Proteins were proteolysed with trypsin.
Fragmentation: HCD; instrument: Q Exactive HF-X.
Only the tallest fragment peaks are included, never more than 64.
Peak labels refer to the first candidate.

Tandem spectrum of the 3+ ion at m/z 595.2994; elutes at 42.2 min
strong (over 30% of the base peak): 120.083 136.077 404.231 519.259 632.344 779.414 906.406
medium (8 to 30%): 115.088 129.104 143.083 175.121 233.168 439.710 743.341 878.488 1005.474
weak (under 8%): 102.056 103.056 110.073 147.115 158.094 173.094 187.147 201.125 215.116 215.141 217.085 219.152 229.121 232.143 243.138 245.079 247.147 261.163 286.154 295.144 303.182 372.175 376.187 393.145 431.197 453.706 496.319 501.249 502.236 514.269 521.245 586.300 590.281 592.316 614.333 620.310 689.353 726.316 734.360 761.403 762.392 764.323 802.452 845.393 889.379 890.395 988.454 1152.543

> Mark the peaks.
175.121: y1+ +R
232.143: y2+ +G
303.182: y3+ +A
404.231: y4+ +T
519.259: y5+ +D
632.344: y6+ +I
779.414: y7+ +F
878.488: y8+ +V
143.083: b2+ +AA
514.269: b5+ +ENK
743.341: b7+ +ND
372.175: b7++
906.406: b8+ +Y
453.706: b8++
1005.474: b9+ +V
1152.543: b10+ +F
158.094: y1-NH3+
215.116: y2-NH3+
286.154: y3-NH3+
501.249: y5-H2O+
502.236: y5-NH3+
614.333: y6-H2O+
761.403: y7-H2O+
762.392: y7-NH3+
726.316: b7-NH3+
889.379: b8-NH3+
988.454: b9-NH3+
115.088: a2+
173.094: internal TA
201.125: internal ID-CO
217.085: internal DT
219.152: internal VF-CO
229.121: internal ID
233.168: internal FI-CO
247.147: internal VF
261.163: internal FI
393.145: internal NDY
521.245: internal KNDY
102.056: immonium E
120.083: immonium F
136.077: immonium Y

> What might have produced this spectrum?
AAENKNDYVFIDTAGR
Reliability: almost certain, 99%

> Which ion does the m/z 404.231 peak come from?
The peak at m/z 404.231 is y4+: the last 4 residues (TAGR), charge 1+.

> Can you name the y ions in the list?
y1, y2, y3, y4, y5, y6, y7 and y8.

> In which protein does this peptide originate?
Signal recognition particle protein (ffh, A0AB35FXU4, Leuconostoc gelidum), residues 180 to 195 (shared; other genes: 1).